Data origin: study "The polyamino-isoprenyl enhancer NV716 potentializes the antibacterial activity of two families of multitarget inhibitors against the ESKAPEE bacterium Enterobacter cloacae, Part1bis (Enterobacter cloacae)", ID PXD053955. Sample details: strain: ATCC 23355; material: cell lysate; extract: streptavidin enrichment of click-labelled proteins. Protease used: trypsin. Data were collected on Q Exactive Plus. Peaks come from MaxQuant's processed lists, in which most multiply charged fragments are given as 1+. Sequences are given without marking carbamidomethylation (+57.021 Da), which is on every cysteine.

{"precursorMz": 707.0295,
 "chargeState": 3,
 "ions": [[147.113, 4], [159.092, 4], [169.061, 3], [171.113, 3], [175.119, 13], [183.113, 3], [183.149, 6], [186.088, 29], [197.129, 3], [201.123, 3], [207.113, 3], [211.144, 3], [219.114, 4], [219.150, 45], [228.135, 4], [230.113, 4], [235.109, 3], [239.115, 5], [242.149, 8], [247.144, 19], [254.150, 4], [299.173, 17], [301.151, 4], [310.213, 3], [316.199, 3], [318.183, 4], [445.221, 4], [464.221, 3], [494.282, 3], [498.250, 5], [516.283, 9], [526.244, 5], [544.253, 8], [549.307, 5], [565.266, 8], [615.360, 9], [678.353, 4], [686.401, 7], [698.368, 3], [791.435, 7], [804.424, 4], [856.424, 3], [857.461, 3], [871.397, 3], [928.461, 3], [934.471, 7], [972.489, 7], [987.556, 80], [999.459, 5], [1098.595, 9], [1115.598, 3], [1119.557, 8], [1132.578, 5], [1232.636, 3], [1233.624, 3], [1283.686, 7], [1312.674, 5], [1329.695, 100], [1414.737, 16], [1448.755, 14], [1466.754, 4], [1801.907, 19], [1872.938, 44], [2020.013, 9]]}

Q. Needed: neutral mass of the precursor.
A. Neutral mass: 2118.067 Da; formula: (m/z − 1.00728) × 3.

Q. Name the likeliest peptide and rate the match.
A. VFAYATHPIFS[+27.9949]GNAVNNLR
Match probability: 90%

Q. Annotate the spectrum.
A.
- int AV, 171.11
- y1, 175.12
- int PI-CO, 183.15
- int NA, 186.09
- int AY-CO, 207.11
- int PI, 211.14
- int FA, 219.11
- a2, 219.15
- int NL, 228.14
- int AY, 235.11
- int TH, 239.12
- b2, 247.14
- b3, 318.18
- y5, 615.36
- y6, 686.40
- y8, 857.46
- y17-NH3++, 928.46
- y9, 972.49
- y10, 1119.56
- y11, 1232.64
- y12-NH3, 1312.67
- y12, 1329.70
- y13-H2O, 1448.76
- y13, 1466.75
- y16, 1801.91
- y17, 1872.94
- y18, 2020.01

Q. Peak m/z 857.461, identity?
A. Identity of m/z 857.461: y8 - the last 8 residues (GNAVNNLR), charge 1+.

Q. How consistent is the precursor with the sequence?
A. theoretical_mz=707.0288; error=+0.9 ppm.